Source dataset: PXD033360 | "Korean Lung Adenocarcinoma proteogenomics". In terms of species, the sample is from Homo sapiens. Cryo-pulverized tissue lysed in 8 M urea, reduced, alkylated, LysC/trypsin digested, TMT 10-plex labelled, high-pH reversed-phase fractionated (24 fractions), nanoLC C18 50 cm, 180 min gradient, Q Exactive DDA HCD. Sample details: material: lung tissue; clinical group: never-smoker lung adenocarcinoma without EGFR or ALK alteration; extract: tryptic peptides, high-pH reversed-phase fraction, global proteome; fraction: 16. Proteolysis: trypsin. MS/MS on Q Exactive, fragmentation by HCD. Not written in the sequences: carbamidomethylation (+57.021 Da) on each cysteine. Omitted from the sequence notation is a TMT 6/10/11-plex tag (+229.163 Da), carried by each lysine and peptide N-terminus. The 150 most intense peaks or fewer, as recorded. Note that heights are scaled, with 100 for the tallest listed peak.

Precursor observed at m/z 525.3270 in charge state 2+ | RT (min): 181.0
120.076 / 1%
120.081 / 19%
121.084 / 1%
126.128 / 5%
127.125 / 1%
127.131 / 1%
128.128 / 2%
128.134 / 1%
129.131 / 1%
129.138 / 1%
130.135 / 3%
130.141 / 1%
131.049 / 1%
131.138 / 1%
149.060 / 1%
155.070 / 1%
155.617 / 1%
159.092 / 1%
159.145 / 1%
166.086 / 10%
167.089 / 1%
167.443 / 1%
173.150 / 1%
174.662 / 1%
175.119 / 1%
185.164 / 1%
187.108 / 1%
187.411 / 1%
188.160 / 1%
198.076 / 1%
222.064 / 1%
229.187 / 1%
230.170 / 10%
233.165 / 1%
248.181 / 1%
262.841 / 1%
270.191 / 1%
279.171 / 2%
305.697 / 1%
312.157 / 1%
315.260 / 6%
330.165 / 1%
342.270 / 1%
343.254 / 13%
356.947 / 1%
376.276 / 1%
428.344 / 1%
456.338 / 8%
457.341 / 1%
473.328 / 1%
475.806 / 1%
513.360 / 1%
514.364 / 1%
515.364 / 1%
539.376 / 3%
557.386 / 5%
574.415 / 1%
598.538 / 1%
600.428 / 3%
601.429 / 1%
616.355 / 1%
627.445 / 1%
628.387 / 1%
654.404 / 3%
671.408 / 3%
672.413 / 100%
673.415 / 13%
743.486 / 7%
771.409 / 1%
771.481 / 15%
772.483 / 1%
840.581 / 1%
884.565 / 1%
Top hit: ILTDVLF
Conf.: firm
Other candidates: none found
Modifications: only the fixed ones
Molecular formula: C48[13C]4H85N8[15N]O13
Theoretical neutral mass: 1048.6371 Da
Error: +2.2 ppm
Intensity explained: 91%
Taxon: Homo sapiens
Measured neutral mass: 1048.639 Da
Specificity: one end was not made by the enzyme
Stretches of unproven order: none
Fragment ions: 120.081 F immonium, 121.084 F immonium M+1, 126.128 reporter, 127.125 reporter, 127.131 reporter, 128.128 reporter, 128.134 reporter, 129.131 reporter, 129.138 reporter, 130.135 reporter, 130.141 reporter, 131.138 reporter, 166.086 y1, 167.089 y1 M+1, 230.170 cleaved tag, 279.171 y2, 312.157 internal-LTD-H2O, 315.260 a1, 330.165 internal-LTD, 343.254 b1, 428.344 a2, 456.338 b2, 457.341 b2 M+1, 539.376 b3-H2O, 557.386 b3, 654.404 b4-H2O, 672.413 b4, 673.415 b4 M+1, 743.486 a5, 771.481 b5, 772.483 b5 M+1, 884.565 b6